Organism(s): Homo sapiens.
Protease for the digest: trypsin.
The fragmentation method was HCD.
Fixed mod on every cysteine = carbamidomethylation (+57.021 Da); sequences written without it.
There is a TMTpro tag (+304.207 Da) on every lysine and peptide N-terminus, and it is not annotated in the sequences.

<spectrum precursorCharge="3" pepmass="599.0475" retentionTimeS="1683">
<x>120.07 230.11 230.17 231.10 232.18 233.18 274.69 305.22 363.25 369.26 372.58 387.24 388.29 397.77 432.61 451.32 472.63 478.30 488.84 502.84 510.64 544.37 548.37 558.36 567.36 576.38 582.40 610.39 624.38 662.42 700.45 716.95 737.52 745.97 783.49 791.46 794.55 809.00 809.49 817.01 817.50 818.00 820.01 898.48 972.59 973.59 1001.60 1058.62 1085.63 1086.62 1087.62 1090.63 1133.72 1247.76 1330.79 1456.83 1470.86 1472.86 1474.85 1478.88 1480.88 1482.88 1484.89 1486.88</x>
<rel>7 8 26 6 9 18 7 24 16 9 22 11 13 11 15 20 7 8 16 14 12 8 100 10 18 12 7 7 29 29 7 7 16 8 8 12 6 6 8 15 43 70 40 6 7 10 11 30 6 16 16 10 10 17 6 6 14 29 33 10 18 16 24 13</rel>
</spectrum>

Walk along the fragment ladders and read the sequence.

Converting the precursor at m/z 599.0475 (3+) to neutral mass gives 1794.121 Da.

With water plus a proton (19.018) as the starting point, the y ladder from the C-terminus reads:
y1 451.32: +432.30 = K(+304.21)
y2 548.37: +97.05 = P
y3 662.42: +114.05 = N
y4 791.46: +129.04 = E
y6 1001.60: +210.14 = tentatively L/I + P, order unknown
y7 1058.62: +57.02 = G
MH+ minus the last y ion: 736.51 = K(+304.21) with the terminal +304.21

b ladder, starting at 1.007 for a proton, read from the N-terminus:
b1 737.52: +736.51 = K(+304.21) with the terminal +304.21
b2 794.55: +57.03 = G
b? 1133.72: +339.17 = an unassigned stretch
b? 1247.76: +114.04 = N
Last b ion to whole peptide (MH+, less water): 529.36 = tentatively K(+304.21) + P, order unknown

The steps fix KG[gap 210.14]ENPK, where a mass stands for residues that they leave open.

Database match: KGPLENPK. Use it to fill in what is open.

PL accounts for the 210.14 gap (calc. 210.137).
Total: 1794.119 Da calculated, 1794.121 Da from the precursor.

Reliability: confident, 99%
Interpreted peaks: [(274.69, "y2^2"), (305.22, "whole tag"), (369.26, "b1^2"), (397.77, "b2^2"), (451.32, "y1"), (502.84, "b4^2"), (548.37, "y2"), (558.36, "b5-18^2"), (567.36, "b5^2"), (624.38, "b6^2"), (662.42, "y3"), (737.52, "b1"), (791.46, "y4"), (794.55, "b2"), (1001.60, "y6"), (1058.62, "y7"), (1133.72, "b5"), (1247.76, "b6")]